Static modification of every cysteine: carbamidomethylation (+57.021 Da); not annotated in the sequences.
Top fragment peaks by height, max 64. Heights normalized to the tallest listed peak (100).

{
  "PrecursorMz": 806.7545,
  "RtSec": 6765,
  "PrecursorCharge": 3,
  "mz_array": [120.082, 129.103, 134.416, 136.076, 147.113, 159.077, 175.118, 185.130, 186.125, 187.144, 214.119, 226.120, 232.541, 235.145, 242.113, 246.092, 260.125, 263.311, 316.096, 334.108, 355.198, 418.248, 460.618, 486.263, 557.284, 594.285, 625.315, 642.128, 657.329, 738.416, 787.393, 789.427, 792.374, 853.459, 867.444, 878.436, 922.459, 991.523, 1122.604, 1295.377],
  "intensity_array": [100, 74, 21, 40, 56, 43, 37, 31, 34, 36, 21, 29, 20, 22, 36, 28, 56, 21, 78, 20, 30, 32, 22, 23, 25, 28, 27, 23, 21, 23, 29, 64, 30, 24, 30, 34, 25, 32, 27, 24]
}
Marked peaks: 147.113: y(1)+, 594.285: y(5)+, 878.436: y(8)+, 991.523: y(9)+, 159.077: b(2)+, 260.125: b(3)+, 129.103: y(1)-H2O+, 242.113: b(3)-H2O+, 355.198: b(4)-H2O+, 120.082: imm F
Candidate sequences:
1. TGTLTEGKPQVTDVIANVGFNEK (very likely, 90%)
Molecular formula: C105H172N28O37
Calculated mass: 2417.2438 Da
Intensity explained: 35%
Bond coverage: 6 of 22
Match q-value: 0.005
Source protein: P-type Zn(2+) transporter (ppaA, B4EWZ9)
Position in protein: 474-496
Protein's organism: Proteus mirabilis
Neutral mass: 2417.242 Da
Order not fixed by the main ion series: T1-G2, L4-V14, A16-V18, G19-E22

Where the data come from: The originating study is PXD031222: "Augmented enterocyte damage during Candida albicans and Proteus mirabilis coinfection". Organisms in this study: Candida albicans and Proteus mirabilis HI4320. Sample conditions: strain: HI4320; medium: KBM cell culture medium; treatment: none (unconditioned medium); time: 5 h. For digestion, trypsin was used. Data were collected on Q Exactive HF.